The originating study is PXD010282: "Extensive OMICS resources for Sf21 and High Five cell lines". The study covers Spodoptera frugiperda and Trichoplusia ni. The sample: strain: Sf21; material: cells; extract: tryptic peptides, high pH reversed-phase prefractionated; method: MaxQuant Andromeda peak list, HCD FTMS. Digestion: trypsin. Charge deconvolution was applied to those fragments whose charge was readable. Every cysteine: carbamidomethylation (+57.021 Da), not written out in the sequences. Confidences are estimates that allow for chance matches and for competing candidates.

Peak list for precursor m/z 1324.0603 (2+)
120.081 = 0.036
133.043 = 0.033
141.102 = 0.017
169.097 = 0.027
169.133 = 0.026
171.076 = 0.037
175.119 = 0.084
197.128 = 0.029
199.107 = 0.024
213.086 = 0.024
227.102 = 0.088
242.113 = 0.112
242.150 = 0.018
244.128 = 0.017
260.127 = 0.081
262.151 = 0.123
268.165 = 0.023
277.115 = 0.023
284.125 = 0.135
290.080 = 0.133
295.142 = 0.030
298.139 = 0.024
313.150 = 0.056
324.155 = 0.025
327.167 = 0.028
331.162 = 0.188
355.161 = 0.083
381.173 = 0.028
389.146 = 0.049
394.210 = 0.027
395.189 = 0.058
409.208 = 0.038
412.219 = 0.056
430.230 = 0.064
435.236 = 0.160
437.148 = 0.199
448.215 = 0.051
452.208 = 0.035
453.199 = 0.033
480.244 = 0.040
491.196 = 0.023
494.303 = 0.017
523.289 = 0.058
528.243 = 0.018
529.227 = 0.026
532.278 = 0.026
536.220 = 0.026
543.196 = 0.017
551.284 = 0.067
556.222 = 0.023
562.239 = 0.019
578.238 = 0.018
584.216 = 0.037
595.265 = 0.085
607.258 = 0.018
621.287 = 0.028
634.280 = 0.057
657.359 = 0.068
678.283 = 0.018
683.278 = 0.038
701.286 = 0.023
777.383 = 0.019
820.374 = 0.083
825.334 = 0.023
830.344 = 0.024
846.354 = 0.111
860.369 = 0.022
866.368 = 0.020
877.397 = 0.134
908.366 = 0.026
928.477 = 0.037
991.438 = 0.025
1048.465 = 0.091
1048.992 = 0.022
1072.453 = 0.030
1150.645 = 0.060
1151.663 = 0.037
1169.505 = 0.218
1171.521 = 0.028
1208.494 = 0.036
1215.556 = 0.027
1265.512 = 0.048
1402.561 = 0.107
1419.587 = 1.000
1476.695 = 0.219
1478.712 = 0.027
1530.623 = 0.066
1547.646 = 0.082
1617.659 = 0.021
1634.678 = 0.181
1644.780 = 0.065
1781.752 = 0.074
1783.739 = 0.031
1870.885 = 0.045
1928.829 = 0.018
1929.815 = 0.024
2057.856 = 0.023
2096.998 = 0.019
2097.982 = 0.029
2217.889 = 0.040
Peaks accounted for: 175.119 -> y1 | 435.236 -> y3 | 595.265 -> y4 | 820.374 -> y6 | 877.397 -> y7 | 991.438 -> y8 | 1048.465 -> y9 | 1208.494 -> y10 | 1265.512 -> y11 | 1419.587 -> y13 | 1547.646 -> y14 | 1634.678 -> y15 | 1781.752 -> y16 | 1928.829 -> y17 | 2057.856 -> y18 | 2217.889 -> y19 | 260.127 -> b3 | 331.162 -> b4 | 430.230 -> b5 | 866.368 -> b8 | 578.238 -> y4-NH3 | 860.369 -> y7-NH3 | 1402.561 -> y13-NH3 | 1530.623 -> y14-NH3 | 1617.659 -> y15-NH3 | 171.076 -> b2-H2O | 242.113 -> b3-H2O | 313.150 -> b4-H2O | 412.219 -> b5-H2O | 701.286 -> b7-H2O | 242.150 -> int(AAV) | 244.128 -> int(TAA) | 290.080 -> int(CE) | 295.142 -> int(FF) | 389.146 -> int(VCE) | 437.148 -> int(CEF) | 536.220 -> int(VCEF) | 543.196 -> int(PGGCGN) | 584.216 -> int(CEFF) | 120.081 -> imm(F) | 133.043 -> imm(C(cam))
ID: STAAVCEFFSQPGGCGNGPQCPYR, probability 99%
PTMs: only the fixed ones
Molecular formula: C111H163N33O37S3
Theoretical neutral mass: 2646.1050 Da
Mass error: +0.4 ppm
Share of listed intensity explained: 58%
Cleavages seen: 18 of 23
Protein: Cleavage and polyadenylation specificity factor subunit 4 (LOC118272779, A0A2H1WR44)
Location: 36-59
Taxon: Spodoptera frugiperda
Stretches of unproven order: S1-A3, P12-G13, P19-Q20, P22-Y23